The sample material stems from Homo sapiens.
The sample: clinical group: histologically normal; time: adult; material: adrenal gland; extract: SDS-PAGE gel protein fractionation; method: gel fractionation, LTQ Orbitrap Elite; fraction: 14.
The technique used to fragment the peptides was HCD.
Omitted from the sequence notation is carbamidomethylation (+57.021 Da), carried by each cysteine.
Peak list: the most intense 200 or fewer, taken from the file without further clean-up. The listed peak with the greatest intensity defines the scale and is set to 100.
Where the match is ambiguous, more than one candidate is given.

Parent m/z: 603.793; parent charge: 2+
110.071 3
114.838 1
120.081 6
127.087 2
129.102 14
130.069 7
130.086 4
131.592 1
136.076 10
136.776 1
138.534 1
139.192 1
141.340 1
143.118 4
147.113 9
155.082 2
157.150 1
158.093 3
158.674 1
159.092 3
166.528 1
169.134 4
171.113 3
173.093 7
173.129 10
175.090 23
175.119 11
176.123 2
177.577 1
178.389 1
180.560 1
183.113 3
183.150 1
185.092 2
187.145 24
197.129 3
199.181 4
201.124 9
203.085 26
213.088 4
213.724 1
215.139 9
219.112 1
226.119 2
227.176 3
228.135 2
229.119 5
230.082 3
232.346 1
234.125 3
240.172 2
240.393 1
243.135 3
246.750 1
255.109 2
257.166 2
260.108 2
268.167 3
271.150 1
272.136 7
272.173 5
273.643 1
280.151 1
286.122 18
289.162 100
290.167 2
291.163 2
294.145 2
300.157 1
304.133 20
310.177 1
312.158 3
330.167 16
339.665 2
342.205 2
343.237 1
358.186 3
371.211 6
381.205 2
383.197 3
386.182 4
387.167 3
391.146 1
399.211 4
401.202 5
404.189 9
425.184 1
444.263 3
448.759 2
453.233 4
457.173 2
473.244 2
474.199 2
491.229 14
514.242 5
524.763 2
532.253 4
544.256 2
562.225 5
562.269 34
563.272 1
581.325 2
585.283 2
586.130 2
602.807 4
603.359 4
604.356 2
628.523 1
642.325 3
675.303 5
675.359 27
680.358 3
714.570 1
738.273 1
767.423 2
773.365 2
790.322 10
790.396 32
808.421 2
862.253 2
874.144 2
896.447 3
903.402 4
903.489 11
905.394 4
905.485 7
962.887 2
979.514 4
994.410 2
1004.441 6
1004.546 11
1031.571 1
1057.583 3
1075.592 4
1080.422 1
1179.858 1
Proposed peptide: MATLDIASN(deam)NR
ID confidence: 99%
Mods: deamidation on N9
Chemical formula: C48H83N15O19S
Monoisotopic mass: 1205.5710 Da
Matched intensity: 43%
Protein's organism: Homo sapiens
Observed mass: 1205.571 Da
Order taken from the database: M1-A2, L4-S8
Matched peaks: 289.162 = y2, 203.085 = b2, 187.145 = internal TL-CO, 175.090 = a2, 304.133 = b3, 286.122 = b3-H2O, 330.167 = internal TLD, 175.119 = y1, 215.139 = internal TL, 201.124 = internal LD-CO, 404.189 = y3, 272.136 = y2-NH3, 173.093 = internal AT, 401.202 = internal ATLD, 229.119 = internal LD, 386.182 = y3-H2O, 399.211 = b4-H2O, 387.167 = y3-NH3, 312.158 = internal TLD-H2O, 158.093 = y1-NH3, 197.129 = internal TL-H2O, 290.167 = y2 isotope, 474.199 = y4-NH3, 155.082 = internal AT-H2O, 176.123 = y1 isotope, 342.205 = internal LDI, 300.157 = internal DIA, 271.150 = y2-H2O